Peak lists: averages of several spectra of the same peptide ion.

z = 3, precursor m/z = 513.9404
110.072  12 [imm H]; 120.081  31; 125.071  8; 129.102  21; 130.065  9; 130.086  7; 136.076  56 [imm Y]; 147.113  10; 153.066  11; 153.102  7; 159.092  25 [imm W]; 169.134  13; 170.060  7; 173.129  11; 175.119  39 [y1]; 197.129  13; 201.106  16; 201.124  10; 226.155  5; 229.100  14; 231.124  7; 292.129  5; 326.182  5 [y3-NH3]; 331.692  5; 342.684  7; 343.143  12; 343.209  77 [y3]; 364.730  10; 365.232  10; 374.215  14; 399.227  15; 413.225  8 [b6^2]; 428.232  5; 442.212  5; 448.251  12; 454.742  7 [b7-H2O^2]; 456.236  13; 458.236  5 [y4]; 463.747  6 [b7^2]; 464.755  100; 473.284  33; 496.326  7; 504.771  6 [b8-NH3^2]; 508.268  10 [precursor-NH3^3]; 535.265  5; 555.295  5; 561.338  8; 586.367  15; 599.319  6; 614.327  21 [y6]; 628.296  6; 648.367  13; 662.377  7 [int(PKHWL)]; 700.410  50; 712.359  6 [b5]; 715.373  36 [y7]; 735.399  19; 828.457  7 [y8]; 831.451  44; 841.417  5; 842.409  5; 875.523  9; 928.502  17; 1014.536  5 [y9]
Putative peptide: YPKHWLTVGDPAR (0.99)
Modified residues: none
Calculated mass: 1538.7994 Da

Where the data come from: Derived from Escherichia coli. Fragment ions were generated by HCD.